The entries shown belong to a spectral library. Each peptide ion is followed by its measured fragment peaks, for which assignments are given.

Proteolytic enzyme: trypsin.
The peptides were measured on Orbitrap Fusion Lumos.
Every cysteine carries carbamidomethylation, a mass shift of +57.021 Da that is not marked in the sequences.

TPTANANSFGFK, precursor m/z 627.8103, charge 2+
[
1. m/z:110.071; i:35
2. m/z:120.081; i:260; label:imm F
3. m/z:127.086; i:40
4. m/z:129.102; i:190; label:y(1)-H2O
5. m/z:130.086; i:135; label:y(1)-NH3
6. m/z:145.097; i:122; label:int(TA-CO)
7. m/z:147.113; i:279; label:y(1)
8. m/z:153.102; i:46
9. m/z:155.081; i:67; label:int(TA-H2O)
10. m/z:155.117; i:36
11. m/z:171.112; i:644; label:a(2)
12. m/z:173.092; i:100; label:int(TA)
13. m/z:181.097; i:108; label:b(2)-H2O
14. m/z:186.087; i:39; label:int(AN)
15. m/z:199.107; i:504; label:b(2)
16. m/z:219.116; i:40
17. m/z:238.118; i:51
18. m/z:252.134; i:92; label:int(PTA-H2O)
19. m/z:256.127; i:57
20. m/z:264.133; i:50
21. m/z:270.145; i:53; label:int(PTA)
22. m/z:276.170; i:28; label:y(2)-H2O
23. m/z:282.144; i:146; label:b(3)-H2O
24. m/z:287.134; i:30; label:int(TAN)
25. m/z:294.180; i:271; label:y(2)
26. m/z:300.156; i:122; label:b(3)
27. m/z:335.171; i:30
28. m/z:351.202; i:282; label:y(3)
29. m/z:353.182; i:93; label:b(4)-H2O
30. m/z:371.196; i:39; label:b(4)
31. m/z:384.189; i:40; label:int(PTAN)
32. m/z:455.219; i:28
33. m/z:485.232; i:44; label:b(5)
34. m/z:495.259; i:37
35. m/z:498.272; i:202; label:y(4)
36. m/z:568.282; i:39
37. m/z:585.302; i:188; label:y(5)
38. m/z:645.277; i:82
39. m/z:682.319; i:39; label:y(6)-NH3
40. m/z:699.345; i:332; label:y(6)
41. m/z:721.299; i:36
42. m/z:739.332; i:34; label:b(8)-H2O
43. m/z:770.381; i:440; label:y(7)
44. m/z:780.364; i:42
45. m/z:867.401; i:135; label:y(8)-NH3
46. m/z:884.424; i:810; label:y(8)
47. m/z:895.400; i:45
48. m/z:896.426; i:31
49. m/z:938.440; i:93; label:y(9)-NH3
50. m/z:955.460; i:914; label:y(9)
51. m/z:960.444; i:50
52. m/z:961.434; i:33; label:b(10)
53. m/z:1007.510; i:74
54. m/z:1038.496; i:161; label:y(10)-H2O
55. m/z:1039.484; i:119; label:y(10)-NH3
56. m/z:1056.508; i:999; label:y(10)
57. m/z:1066.490; i:137
58. m/z:1136.536; i:89; label:y(11)-NH3
59. m/z:1153.561; i:784; label:y(11)
60. m/z:1171.608; i:77
61. m/z:1189.628; i:84
62. m/z:1192.557; i:36
63. m/z:1236.594; i:136
64. m/z:1254.605; i:372; label:precursor
]
Match probability: 99%

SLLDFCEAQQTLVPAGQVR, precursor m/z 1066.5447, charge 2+
[
1. m/z:120.080; i:22; label:imm F
2. m/z:133.043; i:11; label:imm C(cam)
3. m/z:173.128; i:68; label:a(2)
4. m/z:175.119; i:48; label:y(1)
5. m/z:201.123; i:72; label:b(2)
6. m/z:229.118; i:15; label:int(LD)
7. m/z:235.107; i:11; label:int(DF-CO)
8. m/z:263.100; i:11; label:int(DF)
9. m/z:274.187; i:18; label:y(2)
10. m/z:290.080; i:31; label:int(CE)
11. m/z:303.168; i:12
12. m/z:308.106; i:19; label:int(FC)
13. m/z:314.208; i:14; label:b(3)
14. m/z:332.123; i:15
15. m/z:342.204; i:13; label:int(LLD)
16. m/z:354.176; i:34; label:int(PAGQ)
17. m/z:361.115; i:41; label:int(CEA)
18. m/z:411.220; i:18; label:b(4)-H2O
19. m/z:423.133; i:13; label:int(DFC)
20. m/z:429.233; i:45; label:b(4)
21. m/z:437.148; i:18; label:int(FCE)
22. m/z:445.208; i:14
23. m/z:453.245; i:29; label:int(PAGQV)
24. m/z:459.269; i:29; label:y(4)
25. m/z:489.176; i:16; label:int(CEAQ)
26. m/z:530.301; i:31; label:y(5)
27. m/z:548.307; i:13; label:a(5)
28. m/z:576.300; i:16; label:b(5)
29. m/z:609.343; i:12
30. m/z:610.331; i:87; label:y(6)-NH3
31. m/z:623.214; i:15
32. m/z:627.356; i:999; label:y(6)
33. m/z:726.425; i:175; label:y(7)
34. m/z:736.310; i:14
35. m/z:839.506; i:85; label:y(8)
36. m/z:865.367; i:11; label:b(7)
37. m/z:918.405; i:15; label:b(8)-H2O
38. m/z:940.555; i:163; label:y(9)
39. m/z:1051.590; i:46; label:y(10)-NH3
40. m/z:1068.613; i:122; label:y(10)
41. m/z:1178.648; i:10; label:y(11)-H2O
42. m/z:1179.633; i:35; label:y(11)-NH3
43. m/z:1196.668; i:123; label:y(11)
44. m/z:1267.704; i:136; label:y(12)
45. m/z:1379.714; i:11; label:y(13)-NH3
46. m/z:1396.751; i:66; label:y(13)
47. m/z:1398.742; i:14
48. m/z:1556.800; i:30; label:y(14)
49. m/z:1557.776; i:33
50. m/z:1704.848; i:11
51. m/z:1819.843; i:12
]
Match probability: 99%

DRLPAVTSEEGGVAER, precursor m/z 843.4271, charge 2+
[
1. m/z:110.070; i:11
2. m/z:175.119; i:39; label:y(1)
3. m/z:255.108; i:48; label:b(2)-NH3
4. m/z:272.135; i:30; label:b(2)
5. m/z:385.218; i:18; label:b(3)
6. m/z:588.307; i:26; label:y(6)
7. m/z:717.355; i:13; label:y(7)
8. m/z:777.402; i:10; label:y(15)-NH3²⁺
9. m/z:834.421; i:20; label:precursor-H2O²⁺
10. m/z:933.423; i:17; label:y(9)
11. m/z:969.500; i:10; label:b(9)
12. m/z:1034.473; i:38; label:y(10)
13. m/z:1098.540; i:13; label:b(10)
14. m/z:1212.587; i:10; label:b(12)
15. m/z:1301.627; i:80; label:y(13)
16. m/z:1414.719; i:28; label:y(14)
17. m/z:1511.728; i:16; label:b(15)
18. m/z:1570.814; i:183; label:y(15)
19. m/z:1668.818; i:49
20. m/z:1685.840; i:999; label:precursor
]
Match probability: 99%

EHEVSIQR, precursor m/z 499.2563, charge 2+
[
1. m/z:102.055; i:11; label:a(1)
2. m/z:110.071; i:126; label:imm H
3. m/z:129.066; i:26
4. m/z:133.043; i:33
5. m/z:156.077; i:18
6. m/z:158.092; i:18; label:y(1)-NH3
7. m/z:166.061; i:59
8. m/z:173.128; i:11; label:int(SI-CO)
9. m/z:175.119; i:145; label:y(1)
10. m/z:176.082; i:44
11. m/z:194.092; i:23
12. m/z:201.123; i:14; label:int(SI)
13. m/z:204.076; i:31
14. m/z:221.103; i:307
15. m/z:231.087; i:11
16. m/z:239.113; i:74; label:a(2)
17. m/z:244.075; i:12
18. m/z:249.098; i:536; label:b(2)-H2O
19. m/z:250.078; i:75
20. m/z:250.105; i:29
21. m/z:267.109; i:439; label:b(2)
22. m/z:268.140; i:15
23. m/z:286.150; i:85; label:y(2)-NH3
24. m/z:295.104; i:16
25. m/z:298.139; i:13; label:int(EVS-H2O)
26. m/z:303.177; i:58; label:y(2)
27. m/z:316.149; i:14; label:int(EVS)
28. m/z:329.181; i:12; label:int(SIQ)
29. m/z:341.090; i:28
30. m/z:348.165; i:13
31. m/z:350.145; i:46
32. m/z:360.131; i:11
33. m/z:378.140; i:273; label:b(3)-H2O
34. m/z:394.170; i:12
35. m/z:396.151; i:175; label:b(3)
36. m/z:399.235; i:13; label:y(3)-NH3
37. m/z:416.262; i:65; label:y(3)
38. m/z:449.212; i:48
39. m/z:477.209; i:50; label:b(4)-H2O
40. m/z:481.247; i:42
41. m/z:486.267; i:24; label:y(4)-NH3
42. m/z:495.218; i:15; label:b(4)
43. m/z:503.293; i:462; label:y(4)
44. m/z:529.213; i:15
45. m/z:546.240; i:158
46. m/z:564.239; i:24; label:b(5)-H2O
47. m/z:584.354; i:11; label:y(5)-H2O
48. m/z:585.337; i:20; label:y(5)-NH3
49. m/z:602.361; i:573; label:y(5)
50. m/z:659.310; i:13
51. m/z:706.278; i:13
52. m/z:707.277; i:21
53. m/z:708.273; i:21
54. m/z:713.391; i:128; label:y(6)-H2O
55. m/z:731.403; i:999; label:y(6)
56. m/z:741.381; i:11
57. m/z:832.440; i:35
58. m/z:850.452; i:12; label:y(7)-H2O
59. m/z:868.462; i:311; label:y(7)
60. m/z:878.445; i:16
61. m/z:944.449; i:18
62. m/z:962.470; i:79
63. m/z:979.493; i:169
64. m/z:997.512; i:65
]
Match probability: 99%